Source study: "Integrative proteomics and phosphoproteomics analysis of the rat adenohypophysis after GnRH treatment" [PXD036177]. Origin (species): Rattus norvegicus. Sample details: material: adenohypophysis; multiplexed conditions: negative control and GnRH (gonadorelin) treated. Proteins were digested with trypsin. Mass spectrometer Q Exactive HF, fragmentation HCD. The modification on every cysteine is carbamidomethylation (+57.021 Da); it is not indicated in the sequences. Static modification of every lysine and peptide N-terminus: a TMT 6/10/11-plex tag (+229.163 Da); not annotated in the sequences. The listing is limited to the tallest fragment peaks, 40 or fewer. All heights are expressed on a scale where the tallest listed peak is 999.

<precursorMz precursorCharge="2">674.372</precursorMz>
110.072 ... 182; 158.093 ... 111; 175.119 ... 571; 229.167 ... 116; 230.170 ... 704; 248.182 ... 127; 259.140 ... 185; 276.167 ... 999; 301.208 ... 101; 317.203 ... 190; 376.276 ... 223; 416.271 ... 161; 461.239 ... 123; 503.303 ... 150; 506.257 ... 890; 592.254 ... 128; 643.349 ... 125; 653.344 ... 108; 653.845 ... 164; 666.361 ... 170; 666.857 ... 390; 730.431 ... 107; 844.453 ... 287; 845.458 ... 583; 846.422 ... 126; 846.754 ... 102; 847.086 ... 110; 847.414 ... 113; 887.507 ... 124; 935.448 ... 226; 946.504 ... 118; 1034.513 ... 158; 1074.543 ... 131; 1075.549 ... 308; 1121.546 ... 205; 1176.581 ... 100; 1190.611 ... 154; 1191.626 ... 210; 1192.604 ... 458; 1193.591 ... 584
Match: ACPDAVEK (confidence 60%)
Measured neutral mass: 1346.729 Da
Peak annotations:
y1	376.276
y6	887.507
b1	301.208
b2	461.239
intact tag	230.170